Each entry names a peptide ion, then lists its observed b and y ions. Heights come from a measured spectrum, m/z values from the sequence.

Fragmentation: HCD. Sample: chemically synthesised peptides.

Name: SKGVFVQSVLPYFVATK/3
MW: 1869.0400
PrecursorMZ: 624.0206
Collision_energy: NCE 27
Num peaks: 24
147.113 3 y1
216.134 3 b2
319.198 3 y3
372.224 3 b4
373.713 3 b7 2+
413.229 45 y7 2+
417.229 6 b8 2+
418.266 1 y4
466.764 5 b9 2+
469.771 10 y8 2+
519.293 6 b5
519.305 6 y9 2+
523.306 3 b10 2+
565.334 6 y5
618.361 10 b6
728.398 8 y6
746.420 5 b7
825.451 100 y7
833.452 12 b8
932.520 31 b9
938.535 25 y8
1037.603 3 y9
1045.604 9 b10
1124.635 7 y10

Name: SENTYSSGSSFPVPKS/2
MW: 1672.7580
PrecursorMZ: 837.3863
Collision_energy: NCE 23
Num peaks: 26
217.082 10 b2
234.145 4 y2
331.198 100 y3
430.266 3 y4
432.173 19 b4
527.319 40 y5
595.236 10 b5
672.328 1 y13 2+
674.387 8 y6
682.268 4 b6
729.349 5 y14 2+
761.419 5 y7
769.300 2 b7
793.870 1 y15 2+
826.321 2 b8
848.451 6 y8
905.473 17 y9
913.353 3 b9
992.505 22 y10
1000.385 2 b10
1079.537 57 y11
1147.454 8 b11
1242.600 24 y12
1244.507 1 b12
1343.575 28 b13
1457.691 5 y14

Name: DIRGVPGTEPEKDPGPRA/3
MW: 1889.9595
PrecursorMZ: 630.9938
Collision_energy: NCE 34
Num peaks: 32
172.108 1 y3 2+
229.118 1 b2
246.156 1 y2
249.145 1 y5 2+
319.685 1 b6 2+
343.209 1 y3
348.195 1 b7 2+
370.706 3 y7 2+
385.219 2 b3
398.719 2 b8 2+
400.230 2 y4
435.227 1 y8 2+
442.241 1 b4
463.241 1 b9 2+
483.754 16 y9 2+
497.283 100 y5
541.309 16 b5
548.275 1 y10 2+
612.310 5 y6
638.362 1 b6
640.336 7 b12 2+
675.836 2 y13 2+
695.383 6 b7
697.849 19 b13 2+
740.405 5 y7
796.431 9 b8
823.413 1 b16 2+
869.448 4 y8
925.474 22 b9
966.500 13 y9
1095.543 1 y10
1151.569 2 b11

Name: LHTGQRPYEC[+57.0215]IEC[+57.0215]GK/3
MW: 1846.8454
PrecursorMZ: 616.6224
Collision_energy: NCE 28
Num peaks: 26
147.113 2 y1
204.134 4 y2
251.150 42 b2
347.193 1 b6 2+
352.198 5 b3
364.165 8 y3
493.208 3 y4
541.773 1 b9 2+
578.244 1 y9 2+
606.292 1 y5
621.788 3 b10 2+
656.295 1 y10 2+
678.330 1 b11 2+
693.379 1 b6
720.324 1 y11 2+
742.851 3 b12 2+
748.835 22 y12 2+
766.322 2 y6
799.359 100 y13 2+
822.867 1 b13 2+
851.377 1 b14 2+
867.888 3 y14 2+
895.365 1 y7
1058.428 1 y8
1155.481 2 y9
1242.568 1 b10

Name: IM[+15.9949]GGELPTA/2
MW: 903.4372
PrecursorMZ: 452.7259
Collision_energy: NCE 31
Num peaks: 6
191.103 31 y2
261.127 24 b2
288.155 51 y3
375.170 8 b4
504.212 100 b5
617.296 70 b6

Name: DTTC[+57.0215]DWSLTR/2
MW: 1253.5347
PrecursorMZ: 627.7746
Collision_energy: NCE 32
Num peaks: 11
175.119 65 y1
217.082 23 b2
276.167 19 y2
389.251 22 y3
469.213 10 y7 2+
476.283 75 y4
519.737 5 y8 2+
662.362 96 y5
777.389 100 y6
937.420 96 y7
1038.467 58 y8

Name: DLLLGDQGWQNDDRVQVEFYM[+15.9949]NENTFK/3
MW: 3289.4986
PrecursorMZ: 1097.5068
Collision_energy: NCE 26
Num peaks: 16
229.118 100 b2
342.202 90 b3
455.286 8 b4
509.272 8 y4
512.308 7 b5
752.357 8 y6
899.393 10 y7
1062.456 11 y8
1082.984 16 y17 2+
1147.013 12 y18 2+
1209.525 11 y9
1268.563 22 y20 2+
1270.082 11 b21 2+
1332.593 14 y21 2+
1338.567 11 y10
1418.617 23 y23 2+

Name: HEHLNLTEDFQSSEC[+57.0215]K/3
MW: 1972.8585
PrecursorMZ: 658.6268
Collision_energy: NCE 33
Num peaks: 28
147.113 16 y1
202.587 2 b3 2+
259.130 3 b4 2+
267.109 14 b2
307.143 41 y2
316.151 100 b5 2+
372.693 30 b6 2+
404.168 14 b3
423.217 14 b7 2+
436.186 8 y3
487.738 7 b8 2+
517.252 13 b4
523.218 24 y4
545.252 34 b9 2+
610.250 62 y5
618.786 3 b10 2+
631.295 40 b5
682.815 3 b11 2+
738.309 19 y6
744.379 19 b6
845.426 4 b7
885.377 18 y7
1000.404 21 y8
1089.496 14 b9
1129.447 16 y9
1230.494 10 y10
1236.564 3 b10
1343.578 1 y11

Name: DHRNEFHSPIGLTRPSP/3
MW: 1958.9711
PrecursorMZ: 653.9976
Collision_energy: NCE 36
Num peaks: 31
116.071 8 y1
203.103 3 y2
253.093 10 b2
262.122 1 b4 2+
300.155 9 y3
326.644 11 b5 2+
400.178 9 b6 2+
409.194 4 b3
420.751 2 y8 2+
456.257 3 y4
468.707 35 b7 2+
469.277 16 y9 2+
512.223 32 b8 2+
512.793 1 y10 2+
523.237 2 b4
557.304 14 y5
560.750 6 b9 2+
581.322 1 y11 2+
617.292 2 b10 2+
652.280 27 b5
670.388 9 y6
702.344 3 b12 2+
727.410 97 y7
799.348 50 b6
840.494 42 y8
854.450 2 y15 2+
936.407 8 b7
937.547 100 y9
1023.439 6 b8
1024.579 27 y10
1161.637 1 y11

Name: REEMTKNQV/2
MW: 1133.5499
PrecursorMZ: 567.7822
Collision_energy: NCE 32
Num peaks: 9
246.145 12 y2
360.188 9 y3
415.194 15 b3
445.213 38 b7 2+
509.243 25 b8 2+
546.234 26 b4
647.282 51 b5
775.377 100 b6
889.420 37 b7

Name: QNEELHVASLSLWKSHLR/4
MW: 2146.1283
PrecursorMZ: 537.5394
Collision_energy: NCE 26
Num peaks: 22
175.119 9 y1
256.651 5 y4 2+
320.698 6 y5 2+
376.172 6 b6 2+
413.738 18 y6 2+
425.262 4 y3
425.706 5 b7 2+
470.280 17 y7 2+
511.960 48 y13 3+
512.294 83 y4
513.796 50 y8 2+
549.654 100 y14 3+
570.338 8 y9 2+
592.669 45 y15 3+
613.854 65 y10 2+
635.683 83 y16 3+
640.389 26 y5
649.372 72 y11 2+
673.697 44 y17 3+
698.907 69 y12 2+
767.436 14 y13 2+
826.468 9 y6

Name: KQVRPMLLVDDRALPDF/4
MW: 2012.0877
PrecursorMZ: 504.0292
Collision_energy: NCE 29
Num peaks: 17
166.086 100 y1
281.113 10 y2
378.166 10 y3
427.257 5 b7 2+
483.799 14 b8 2+
484.610 3 b12 3+
508.289 14 b13 3+
533.334 5 b9 2+
545.984 73 b14 3+
553.296 3 y14 3+
578.335 4 b15 3+
590.847 7 b10 2+
616.677 76 b16 3+
637.343 7 y11 2+
740.424 4 b6
761.930 4 b13 2+
818.472 10 b14 2+

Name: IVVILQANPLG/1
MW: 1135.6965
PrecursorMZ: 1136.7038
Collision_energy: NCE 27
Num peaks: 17
189.123 1 y2
213.160 17 b2
286.176 26 y3
312.228 69 b3
400.219 18 y4
425.312 100 b4
471.256 3 y5
538.396 61 b5
599.315 17 y6
666.455 51 b6
712.399 18 y7
737.492 91 b7
825.483 5 y8
851.535 55 b8
924.551 2 y9
948.588 9 b9
1061.672 5 b10

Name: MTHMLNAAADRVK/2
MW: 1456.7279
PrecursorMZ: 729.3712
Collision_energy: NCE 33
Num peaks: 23
147.113 7 y1
233.095 4 b2
370.154 89 b3
402.282 25 y3
501.195 38 b4
517.309 5 y4
544.798 4 y10 2+
588.346 13 y5
606.784 6 b11 2+
613.327 99 y11 2+
614.279 18 b5
656.318 5 b12 2+
659.383 29 y6
663.851 22 y12 2+
728.322 6 b6
730.421 28 y7
799.359 8 b7
844.464 69 y8
870.396 4 b8
957.548 100 y9
1056.460 3 b10
1088.588 72 y10
1225.647 8 y11